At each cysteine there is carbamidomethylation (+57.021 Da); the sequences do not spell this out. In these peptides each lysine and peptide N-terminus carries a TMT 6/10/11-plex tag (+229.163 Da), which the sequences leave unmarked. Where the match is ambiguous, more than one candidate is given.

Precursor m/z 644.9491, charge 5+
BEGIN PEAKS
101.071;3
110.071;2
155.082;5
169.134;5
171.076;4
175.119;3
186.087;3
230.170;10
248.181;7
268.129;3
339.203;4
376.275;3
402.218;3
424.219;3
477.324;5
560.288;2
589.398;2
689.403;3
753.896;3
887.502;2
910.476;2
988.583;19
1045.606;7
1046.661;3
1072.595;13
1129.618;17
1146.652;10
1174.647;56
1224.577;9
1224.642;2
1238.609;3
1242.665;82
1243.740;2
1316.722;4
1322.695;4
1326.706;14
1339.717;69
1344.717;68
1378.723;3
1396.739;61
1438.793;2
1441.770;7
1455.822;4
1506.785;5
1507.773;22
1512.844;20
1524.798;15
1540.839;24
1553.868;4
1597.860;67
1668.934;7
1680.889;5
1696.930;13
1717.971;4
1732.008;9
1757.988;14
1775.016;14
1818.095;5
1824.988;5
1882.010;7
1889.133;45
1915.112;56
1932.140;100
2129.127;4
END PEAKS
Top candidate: GDTGAKGEP[Oxidation]GPVGVQGPP[Oxidation]GPAGEEGKR
Confidence: 0.75
Next best: n/a
Precursor neutral mass: 3219.709 Da
Annotated peaks: 101.071 is imm(Q), 155.082 is int GP, 171.076 is int P[Oxidation]G, 175.119 is y1+, 186.087 is int QG, 230.170 is intact tag, 268.129 is int P[Oxidation]GP, 402.218 is b2+, 424.219 is int P[Oxidation]GPVG, 560.288 is b4+, 589.398 is y3+, 753.896 is y13-H2O++, 988.583 is b6+, 1045.606 is b7+, 1072.595 is y8+, 1129.618 is y9+, 1146.652 is a8+, 1174.647 is b8+, 1242.665 is y10+, 1316.722 is a10+, 1322.695 is y11-NH3+, 1326.706 is b10-H2O+, 1339.717 is y11+, 1344.717 is b10+, 1378.723 is y12-H2O+, 1396.739 is y12+, 1441.770 is b11+, 1506.785 is y13-H2O+, 1507.773 is y13-NH3+, 1512.844 is a12+, 1524.798 is y13+, 1540.839 is b12+, 1597.860 is b13+, 1668.934 is a14+, 1680.889 is y15+, 1696.930 is b14+, 1824.988 is b15+, 1882.010 is b16+

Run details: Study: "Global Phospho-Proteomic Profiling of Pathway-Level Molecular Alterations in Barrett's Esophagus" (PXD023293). Derived from Homo sapiens. Sample details: material: esophageal biopsy; multiplexed: Barrett's esophagus, paired adjacent normal and non-Barrett's control biopsies. Proteolytic enzyme: trypsin. The instrument used was Q Exactive HF-X. Multiply charged fragments may be listed at their singly charged m/z, since the data were charge-deconvoluted.